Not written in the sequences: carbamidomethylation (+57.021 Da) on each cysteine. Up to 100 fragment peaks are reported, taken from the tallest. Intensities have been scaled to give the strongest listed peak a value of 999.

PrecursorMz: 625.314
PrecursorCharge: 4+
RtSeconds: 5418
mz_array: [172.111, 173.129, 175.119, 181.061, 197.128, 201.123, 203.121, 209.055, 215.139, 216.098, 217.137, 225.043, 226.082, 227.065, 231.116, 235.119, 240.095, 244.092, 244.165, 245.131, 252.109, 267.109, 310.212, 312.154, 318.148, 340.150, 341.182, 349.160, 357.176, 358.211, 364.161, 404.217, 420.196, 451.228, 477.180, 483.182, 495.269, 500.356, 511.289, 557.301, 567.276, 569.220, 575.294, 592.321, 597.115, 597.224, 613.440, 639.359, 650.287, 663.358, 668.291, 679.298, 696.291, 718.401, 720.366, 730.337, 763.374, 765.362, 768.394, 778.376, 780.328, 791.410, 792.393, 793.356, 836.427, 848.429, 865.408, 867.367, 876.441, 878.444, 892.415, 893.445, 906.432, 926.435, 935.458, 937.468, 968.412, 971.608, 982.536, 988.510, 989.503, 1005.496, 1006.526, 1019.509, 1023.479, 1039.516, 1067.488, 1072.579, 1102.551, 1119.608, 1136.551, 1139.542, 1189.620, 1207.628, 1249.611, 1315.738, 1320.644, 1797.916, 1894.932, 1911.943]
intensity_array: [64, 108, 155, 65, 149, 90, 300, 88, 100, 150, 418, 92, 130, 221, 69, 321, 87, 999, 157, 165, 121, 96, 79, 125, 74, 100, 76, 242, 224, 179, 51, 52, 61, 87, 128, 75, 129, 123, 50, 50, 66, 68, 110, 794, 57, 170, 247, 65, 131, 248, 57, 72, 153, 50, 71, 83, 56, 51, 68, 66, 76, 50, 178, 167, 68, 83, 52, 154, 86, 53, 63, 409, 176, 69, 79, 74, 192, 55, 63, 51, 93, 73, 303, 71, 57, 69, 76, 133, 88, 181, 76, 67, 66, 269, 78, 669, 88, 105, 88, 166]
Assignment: DQLMVNSEEHPVLLTEAPHNPK
Conf.: confident, 99%
Other candidates: -
Mods: none | Molecular formula: C108H172N30O36S | Bond coverage: 15 of 21 | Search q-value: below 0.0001 | Protein: Actin, putative (G4LW08) | Residues: 97-118 | Organism: Schistosoma mansoni | Order taken from the database: D1-Q2, M4-V5, S7-E8, E9-H10, P11-V12, P21-K22
Fragment assignments:
  244.165 y2
  358.211 y3
  495.269 y4
  592.321 y5
  663.358 y6
  792.393 y7
  893.445 y8
  1006.526 y9
  1119.608 y10
  1315.738 y12
  791.410 y14++
  1797.916 y16
  1911.943 y17
  244.092 b2
  357.176 b3
  341.182 y3-NH3
  575.294 y5-NH3
  988.510 y9-H2O
  989.503 y9-NH3
  718.401 y13-NH3++
  1894.932 y17-NH3
  226.082 b2-H2O
  227.065 b2-NH3
  340.150 b3-NH3
  216.098 a2
  1249.611 p++
  197.128 internal PV
  203.121 internal MV-CO
  215.139 internal LT
  217.137 internal LM-CO
  231.116 internal MV
  235.119 internal HP
  245.131 internal LM
  252.109 internal HN
  267.109 internal EH
  310.212 internal PVL
  349.160 internal PHN
  364.161 internal EHP
  420.196 internal APHN
  483.182 internal SEEH

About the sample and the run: Biological source: Schistosoma mansoni. Experimental condition: material: male head; time: adult, 45 days after mouse infection; sex: male. Digestion: trypsin.